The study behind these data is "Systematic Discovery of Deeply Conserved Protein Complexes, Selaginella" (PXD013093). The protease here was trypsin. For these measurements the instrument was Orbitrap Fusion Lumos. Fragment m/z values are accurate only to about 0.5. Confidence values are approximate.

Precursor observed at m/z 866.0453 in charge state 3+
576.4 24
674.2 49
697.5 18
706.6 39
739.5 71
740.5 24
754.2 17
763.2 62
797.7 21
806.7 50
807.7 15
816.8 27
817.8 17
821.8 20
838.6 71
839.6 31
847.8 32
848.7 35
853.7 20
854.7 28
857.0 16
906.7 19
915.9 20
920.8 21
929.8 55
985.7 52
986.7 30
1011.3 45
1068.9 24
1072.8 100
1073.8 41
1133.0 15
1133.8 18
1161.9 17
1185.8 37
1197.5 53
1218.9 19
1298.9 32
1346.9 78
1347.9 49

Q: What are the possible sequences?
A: {"SSDKDADEDDGYLISFVYDEGAGK": "99%"}

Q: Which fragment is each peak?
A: 576.4 [y6], 739.5 [y7 +Y], 838.6 [y8 +V], 985.7 [y9 +F], 1072.8 [y10 +S], 1185.8 [y11 +I], 1298.9 [y12 +L], 706.6 [b13(2+)], 763.2 [b14(2+) +I], 806.7 [b15(2+) +S], 929.8 [b17(2+) +FV], 1011.3 [b18(2+) +Y], 1068.9 [b19(2+) +D], 1133.0 [b20(2+) +E], 1161.9 [b21(2+) +G], 1197.5 [b22(2+) +A], 697.5 [b13-H2O(2+)], 754.2 [b14-H2O(2+)], 797.7 [b15-H2O(2+)], 920.8 [b17-H2O(2+)], 740.5 [y7 M+1], 839.6 [y8 M+1], 986.7 [y9 M+1], 1073.8 [y10 M+1]

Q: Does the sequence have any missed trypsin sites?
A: Missed cleavage count: 1; located after K4.